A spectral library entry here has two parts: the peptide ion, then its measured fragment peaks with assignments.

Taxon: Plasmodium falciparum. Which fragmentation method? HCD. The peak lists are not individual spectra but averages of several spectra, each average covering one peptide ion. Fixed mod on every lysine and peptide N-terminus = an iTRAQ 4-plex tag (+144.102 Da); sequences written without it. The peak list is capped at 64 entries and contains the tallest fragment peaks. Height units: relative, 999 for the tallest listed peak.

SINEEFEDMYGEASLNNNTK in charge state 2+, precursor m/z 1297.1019
(110.072,247) (127.087,112) (136.077,324) [Y immonium] (145.109,532) [cleaved tag] (158.057,110) (175.120,167) (184.073,101) (199.073,84)
(200.140,102) (201.124,219) (202.083,85) (212.068,128) (212.104,192) (213.089,112) (215.140,136) (216.099,178)
(217.083,172) (226.084,115) (226.120,85) (228.136,152) (228.183,239) (229.094,213) (229.120,164) (230.078,178)
(232.142,272) [b1] (243.135,108) (244.094,197) (248.089,107) (291.216,796) [y1] (301.201,111) (308.175,151) (312.157,91)
(330.167,132) (344.122,98) (345.227,92) [b2] (372.154,101) (388.233,154) (392.265,144) [y2] (402.250,84) (405.260,200)
(422.217,109) (459.271,177) [b3] (473.250,159) (505.257,135) (506.308,89) [y3] (587.294,256) (588.315,192) [b4] (594.796,329)
(651.339,121) (666.378,89) (674.318,99) (717.359,282) [b5] (731.355,118) (734.396,103) [y5] (801.359,248) (823.379,127)
(831.382,122) (831.885,177) (832.385,999) (863.412,138) (953.448,172) (1044.488,98) (1108.495,104) [b8] (1188.585,230)
Assignment confidence: near certain, 99%

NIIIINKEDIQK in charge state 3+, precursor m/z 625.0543
(110.072,654) (127.087,96) (129.102,131) (136.076,373) (143.082,77) (145.109,966) [cleaved tag] (153.077,302) (157.097,123)
(158.093,105) (163.120,63) (175.119,538) (181.072,518) (183.149,63) (186.087,67) (199.181,165) (200.140,320)
(223.156,259) (227.176,156) (228.135,328) (228.182,224) (230.198,79) (231.157,102) [a1] (249.135,79) (251.151,110)
(256.166,69) (258.193,79) (259.153,708) [b1] (291.215,999) [y1] (294.157,126) (301.200,925) (306.145,62) (341.219,212) [internal IIN]
(344.242,138) [a2] (370.258,67) (372.237,475) [b2] (378.248,89) (401.265,70) [y2-H2O] (402.247,175) [y2-NH3] (404.300,95) (405.260,154)
(419.274,136) [y2] (485.322,295) [b3] (504.328,174) (532.360,245) [y3] (546.278,72) (581.839,116) [y7^2] (582.331,172) (598.411,83) [b4]
(603.400,108) (608.304,70) (631.316,74) [internal NKED] (638.381,117) [y8^2] (647.387,110) [y4] (694.923,134) [y9^2] (695.424,195) [y9^2 isotope] (744.403,79)
(751.466,71) [y10^2] (751.967,81) [y10^2 isotope] (774.374,207) (776.430,78) [y5] (808.510,74) [b6-NH3] (857.487,71) (1090.614,73) (1212.619,185)
Assignment confidence: near certain, 99%

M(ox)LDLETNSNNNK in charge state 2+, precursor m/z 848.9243
(132.697,153) (136.061,458) (145.107,583) [cleaved tag] (150.574,162) (151.222,170) (152.056,484) (225.795,193) (228.146,329)
(228.183,189) (254.580,167) (280.750,192) (291.215,390) [y1] (292.143,281) [b1] (295.781,175) (456.257,957) [b3-CH4SO] (496.366,204)
(519.290,364) [y3] (520.253,523) [b3] (551.756,167) (556.561,169) (569.333,352) [b4-CH4SO] (599.285,210) (633.333,336) [b4] (698.388,229) [b5-CH4SO]
(720.372,234) [y5] (728.663,227) (808.422,474) (816.919,765) [parent-CH4SO^2] (817.425,999) [parent-CH4SO^2 isotope] (834.413,303) [y6] (846.082,174) (935.453,360) [y7]
(1056.056,195) (1064.505,229) [b8] (1143.488,212) (1177.577,408) [y9] (1237.726,203) (1256.627,204) (1267.344,228) (1292.614,339) [b10]
(1383.215,209) (1488.732,439) (1545.954,174) (1585.324,175)
Assignment confidence: near certain, 99%

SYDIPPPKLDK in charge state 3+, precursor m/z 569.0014
(110.071,276) (136.076,235) [Y immonium] (145.108,288) [cleaved tag] (155.081,24) (163.120,50) (175.119,62) (201.123,30) (223.108,112)
(228.182,52) (230.198,47) (232.141,77) [b1] (246.193,42) (251.103,53) [internal YD-CO] (279.097,41) [internal YD] (291.215,829) [y1] (301.199,63)
(344.715,54) (348.236,93) (362.253,38) (366.129,125) (388.231,25) [y2-H2O] (388.268,63) (390.284,28) (395.205,42) [b2]
(402.247,78) (404.299,174) (405.260,35) (406.240,61) [y2] (409.238,25) (420.258,60) (444.792,198) [y5^2] (467.311,37) [internal PPK]
(492.316,36) (492.818,41) (493.318,470) [y6^2] (508.228,33) (510.232,999) [b3] (518.344,30) (519.327,103) [y3] (532.350,29)
(532.839,30) [y7-H2O^2] (533.343,150) (540.842,38) (541.344,51) (541.844,577) [y7^2] (546.789,57) (562.998,47) [parent-H2O^3] (564.364,37) [internal PPPK]
(595.322,44) [a4] (598.380,132) [y8^2] (623.316,309) [b4] (649.380,31) (695.421,74) [internal PPKLD] (707.897,40) [b10^2] (744.474,38) (774.451,27)
(780.951,44) (791.524,37) [y4] (792.471,72) [internal PPPKLD] (841.526,42) (888.576,154) [y5] (938.581,51) (985.628,105) [y6] (1082.681,40) [y7]
Assignment confidence: near certain, 99%